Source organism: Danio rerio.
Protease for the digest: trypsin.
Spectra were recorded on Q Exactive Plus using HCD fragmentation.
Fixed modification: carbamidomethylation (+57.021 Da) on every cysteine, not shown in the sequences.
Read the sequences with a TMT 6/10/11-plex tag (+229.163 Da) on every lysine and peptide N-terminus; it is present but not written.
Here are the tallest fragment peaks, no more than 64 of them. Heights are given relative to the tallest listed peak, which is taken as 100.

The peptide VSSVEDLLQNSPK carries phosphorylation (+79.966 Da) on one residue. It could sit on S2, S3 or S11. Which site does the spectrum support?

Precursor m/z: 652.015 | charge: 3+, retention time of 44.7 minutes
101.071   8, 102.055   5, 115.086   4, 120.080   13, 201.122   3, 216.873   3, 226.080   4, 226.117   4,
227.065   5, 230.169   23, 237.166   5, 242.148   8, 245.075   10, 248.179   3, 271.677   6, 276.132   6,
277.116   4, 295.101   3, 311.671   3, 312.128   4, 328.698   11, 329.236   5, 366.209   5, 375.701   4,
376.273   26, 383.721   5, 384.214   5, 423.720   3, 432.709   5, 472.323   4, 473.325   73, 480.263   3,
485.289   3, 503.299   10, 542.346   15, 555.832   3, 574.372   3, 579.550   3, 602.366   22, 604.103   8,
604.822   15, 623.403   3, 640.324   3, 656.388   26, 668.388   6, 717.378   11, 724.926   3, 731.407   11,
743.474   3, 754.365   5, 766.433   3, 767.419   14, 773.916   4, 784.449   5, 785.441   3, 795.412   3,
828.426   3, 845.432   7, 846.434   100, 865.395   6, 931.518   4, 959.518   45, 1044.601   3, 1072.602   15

The modification is assigned to S11: VSSVEDLLQNS(ph)PK. Agreement with b4 at 602.366, b6 at 846.434 and b7 at 959.518 is found for S11 but not for S3. On the basis of b4 at 602.366, b6 at 846.434 and b7 at 959.518, the site that fits is S11, not S2.

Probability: 99%
Peak annotations: 101.071 [immonium Q], 102.055 [immonium E], 227.065 [int ED-H2O], 230.169 [whole tag], 237.166 [y2++], 242.148 [int LQ], 245.075 [int ED], 271.677 [y3-H3PO4++], 328.698 [y4-H3PO4++], 329.236 [b1], 376.273 [y1], 432.709 [y5-H2O++], 473.325 [y2], 485.289 [b3-H2O], 503.299 [b3], 542.346 [y3-H3PO4], 574.372 [a4], 602.366 [b4], 640.324 [y3], 656.388 [y4-H3PO4], 731.407 [b5], 754.365 [y4], 784.449 [y5-H3PO4], 828.426 [b6-H2O], 846.434 [b6], 865.395 [y5-NH3], 931.518 [a7], 959.518 [b7], 1044.601 [a8], 1072.602 [b8]